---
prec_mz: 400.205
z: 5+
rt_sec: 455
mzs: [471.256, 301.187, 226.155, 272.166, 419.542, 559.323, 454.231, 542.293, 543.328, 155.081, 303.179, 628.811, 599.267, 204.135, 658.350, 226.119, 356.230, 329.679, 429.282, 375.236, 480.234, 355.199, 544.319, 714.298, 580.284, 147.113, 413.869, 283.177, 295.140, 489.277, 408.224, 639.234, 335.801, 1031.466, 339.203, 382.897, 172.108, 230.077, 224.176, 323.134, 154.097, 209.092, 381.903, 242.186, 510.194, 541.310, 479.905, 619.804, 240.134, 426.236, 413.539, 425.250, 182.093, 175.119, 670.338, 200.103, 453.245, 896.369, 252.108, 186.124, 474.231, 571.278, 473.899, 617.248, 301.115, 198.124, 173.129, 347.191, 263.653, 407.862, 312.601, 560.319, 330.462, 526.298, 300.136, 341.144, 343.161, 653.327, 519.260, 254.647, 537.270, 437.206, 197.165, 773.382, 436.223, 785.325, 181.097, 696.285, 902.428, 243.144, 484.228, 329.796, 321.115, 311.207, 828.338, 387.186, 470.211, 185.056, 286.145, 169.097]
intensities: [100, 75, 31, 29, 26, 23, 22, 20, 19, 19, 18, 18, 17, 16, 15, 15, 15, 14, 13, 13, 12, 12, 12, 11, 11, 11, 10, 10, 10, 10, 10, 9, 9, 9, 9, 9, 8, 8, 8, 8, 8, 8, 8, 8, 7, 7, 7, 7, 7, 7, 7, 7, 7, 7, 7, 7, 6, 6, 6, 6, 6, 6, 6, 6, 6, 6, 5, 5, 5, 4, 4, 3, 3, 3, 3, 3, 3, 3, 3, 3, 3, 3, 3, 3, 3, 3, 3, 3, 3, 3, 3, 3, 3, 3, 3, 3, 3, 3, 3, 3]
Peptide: KLNN(+0.98)AQAPKEEDN(+0.98)NKPGK
Chance of being right: 85%
Competing matches: KLNN(+0.98)AQAPKEEDNN(+0.98)KPGK 5%
Explained intensity: 63%
Cleavages seen: 15 of 17
Measured neutral mass: 1995.989 Da
Interpreted peaks (best match):
471.256 → b4+
301.187 → y3+
226.155 → internal PK
272.166 → y5++
419.542 → y11+++
454.231 → b4-NH3+
542.293 → b5+
543.328 → y5+
155.081 → internal PG
628.811 → y11++
599.267 → internal PKEED
204.135 → y2+
658.350 → y6+
356.230 → b3+
329.679 → y6++
429.282 → y4+
355.199 → internal PKE
714.298 → internal PKEEDN(+0.98)
580.284 → y10++
147.113 → y1+
283.177 → y3-H2O+
1031.466 → y9+
339.203 → b3-NH3+
172.108 → internal AQ-CO
230.077 → internal NN(+0.98)
224.176 → b2-H2O+
242.186 → b2+
619.804 → y11-H2O++
426.236 → internal APKE
425.250 → internal QAPK
200.103 → internal AQ
453.245 → b4-H2O+
186.124 → y2-H2O+
571.278 → y10-H2O++
301.115 → internal NN(+0.98)A
263.653 → y5-NH3++
526.298 → y5-NH3+
343.161 → internal LNN(+0.98)
653.327 → b6-NH3+
773.382 → y7+
902.428 → y8+
243.144 → internal NK
387.186 → internal KEE
169.097 → internal AP

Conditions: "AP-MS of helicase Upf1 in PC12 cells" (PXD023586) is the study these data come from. Recorded for this sample: organism: Rattus norvegicus; strain: PC12; material: cells; treatment: none (naive); extract: immunoprecipitate, on-bead tryptic digest; mixed pair: Upf1 IP (heavy 18O) and IgG control IP (light 16O). Digestion protease: trypsin. The fragmentation method was HCD, and the measurements were made on Q Exactive.